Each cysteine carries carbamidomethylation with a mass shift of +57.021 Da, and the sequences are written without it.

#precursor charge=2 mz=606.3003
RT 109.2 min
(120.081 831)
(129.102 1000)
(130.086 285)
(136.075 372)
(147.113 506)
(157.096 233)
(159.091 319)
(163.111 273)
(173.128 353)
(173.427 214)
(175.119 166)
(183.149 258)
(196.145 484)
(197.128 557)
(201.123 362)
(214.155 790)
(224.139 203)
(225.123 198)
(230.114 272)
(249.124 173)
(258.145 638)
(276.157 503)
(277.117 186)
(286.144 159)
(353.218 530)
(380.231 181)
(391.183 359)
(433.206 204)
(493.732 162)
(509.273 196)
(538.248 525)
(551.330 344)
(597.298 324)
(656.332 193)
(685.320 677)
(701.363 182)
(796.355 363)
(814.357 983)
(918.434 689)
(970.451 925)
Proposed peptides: {"QLGVEFFDEK": "high, 99%"}
PTMs: none
Theoretical neutral mass: 1210.5870 Da
Precursor mass error: -0.8 ppm
Matched intensity: 68%
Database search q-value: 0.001
Termini: one end was not made by the enzyme
Order taken from the database: Q1-L2, G3-V4
Peak identities: {"imm F": 120.081, "y1-H2O+": 129.102, "y1-NH3+": 130.086, "y1+": 147.113, "int. GV": 157.096, "a2+": 214.155, "b2-H2O+": 224.139, "b2-NH3+": 225.123, "int. EF-CO": 249.124, "y2-H2O+": 258.145, "y2+": 276.157, "int. EF": 277.117, "b4-H2O+": 380.231, "y3+": 391.183, "int. GVEF": 433.206, "b5-H2O+": 509.273, "y4+": 538.248, "precursor-H2O++": 597.298, "y5+": 685.320, "y6-H2O+": 796.355, "y6+": 814.357, "b8-H2O+": 918.434, "y8+": 970.451}

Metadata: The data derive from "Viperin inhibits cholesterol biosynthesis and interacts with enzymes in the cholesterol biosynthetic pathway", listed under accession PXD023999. Sample from Homo sapiens. Sample details: strain: HEK293T; material: cells; genotype: 3x-FLAG-viperin overexpression; treatment: anti-FLAG pull-down; extract: anti-FLAG immunoprecipitation. The proteins had been digested by trypsin. Mass spectrometer Orbitrap Fusion, fragmentation HCD.